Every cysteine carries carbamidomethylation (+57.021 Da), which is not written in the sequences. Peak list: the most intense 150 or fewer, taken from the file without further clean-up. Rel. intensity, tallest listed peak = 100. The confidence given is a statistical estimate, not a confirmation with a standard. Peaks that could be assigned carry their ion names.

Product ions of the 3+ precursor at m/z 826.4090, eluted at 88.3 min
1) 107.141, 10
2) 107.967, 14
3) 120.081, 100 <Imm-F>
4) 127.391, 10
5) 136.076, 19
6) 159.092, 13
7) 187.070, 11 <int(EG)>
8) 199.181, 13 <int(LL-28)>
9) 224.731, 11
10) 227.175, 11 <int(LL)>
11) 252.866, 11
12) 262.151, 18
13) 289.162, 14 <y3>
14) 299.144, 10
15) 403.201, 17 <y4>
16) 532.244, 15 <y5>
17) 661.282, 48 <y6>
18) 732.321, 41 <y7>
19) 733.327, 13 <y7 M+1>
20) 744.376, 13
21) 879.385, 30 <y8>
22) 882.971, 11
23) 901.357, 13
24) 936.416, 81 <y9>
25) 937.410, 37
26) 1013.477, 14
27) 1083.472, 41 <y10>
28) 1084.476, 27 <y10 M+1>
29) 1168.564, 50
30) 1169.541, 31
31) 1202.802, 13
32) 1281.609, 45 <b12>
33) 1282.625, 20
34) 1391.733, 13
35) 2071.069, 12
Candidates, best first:
- ATEISHITEGELLFGFAEENGGR (prob. 90%)
Matched intensity: 60%
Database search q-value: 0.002
Order not shown by the fragments: A1-L12, G21-R23

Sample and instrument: Species in the dataset: Physcomitrium patens and Arabidopsis thaliana. For digestion, trypsin was used. Spectra from Q Exactive.